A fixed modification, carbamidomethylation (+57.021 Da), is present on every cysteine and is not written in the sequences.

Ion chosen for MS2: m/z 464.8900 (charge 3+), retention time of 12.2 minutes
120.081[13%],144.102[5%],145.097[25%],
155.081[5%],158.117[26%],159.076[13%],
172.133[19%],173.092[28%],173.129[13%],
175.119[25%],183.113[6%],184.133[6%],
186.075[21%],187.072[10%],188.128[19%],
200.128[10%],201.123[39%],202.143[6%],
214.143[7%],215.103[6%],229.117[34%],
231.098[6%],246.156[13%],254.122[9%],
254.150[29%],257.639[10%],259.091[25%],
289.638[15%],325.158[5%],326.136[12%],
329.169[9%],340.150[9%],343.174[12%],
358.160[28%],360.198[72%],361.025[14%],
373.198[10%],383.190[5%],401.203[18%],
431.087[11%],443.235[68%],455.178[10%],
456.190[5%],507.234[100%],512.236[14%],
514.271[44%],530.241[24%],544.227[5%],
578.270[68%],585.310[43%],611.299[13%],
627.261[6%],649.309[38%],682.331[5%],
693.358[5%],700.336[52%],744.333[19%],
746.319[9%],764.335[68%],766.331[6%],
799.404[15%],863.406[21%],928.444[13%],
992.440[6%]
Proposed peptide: ATVEEVDAAM[Oxidation]NAR - fairly high
PTMs: oxidation on M10 | Formula: C55H93N17O23S | Calculated monoisotopic mass: 1391.6351 Da | Precursor mass error: +9.4 ppm | Observed mass: 1391.648 Da | Stretches of unproven order: A1-T2, V3-E4
Interpreted peaks: y_4 (507.234); y_3 (360.198); y_5 (578.270); y_4-CH4SO (443.235); y_7 (764.335); y_7-CH4SO (700.336); y_5-CH4SO (514.271); y_6-CH4SO (585.310); TV internal (201.123); y_6 (649.309); VE internal (229.117); b_3-H2O (254.150); VEE internal (358.160); b_2 (173.092); y_1 (175.119); a_2 (145.097); EE internal (259.091); b_5 (530.241); y_8 (863.406); b_7 (744.333); b_4 (401.203); y_8-CH4SO (799.404); y_5^2 (289.638); b_5-H2O (512.236); y_2 (246.156); DA-CO internal (159.076); y_9-CH4SO (928.444); TV-CO internal (173.129); b_6-H2O (611.299); y_3-NH3 (343.174); DA internal (187.072); y_5-CH4SO^2 (257.639); VEE-H2O internal (340.150); y_7-H2O (746.319); y_4^2 (254.122); VD internal (215.103); y_9 (992.440); TV-H2O internal (183.113); EE-CO internal (231.098); b_4-H2O (383.190); y_6^2 (325.158); b_2-H2O (155.081)

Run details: This one is from Homo sapiens. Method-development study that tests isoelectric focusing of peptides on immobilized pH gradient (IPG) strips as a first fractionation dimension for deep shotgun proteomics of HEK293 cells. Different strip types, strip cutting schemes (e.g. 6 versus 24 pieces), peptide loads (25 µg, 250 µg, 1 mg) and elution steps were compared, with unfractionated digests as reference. Sample details: run type: fraction series; strain: HEK293; material: cells; fraction: 04. Fragmentation method: HCD.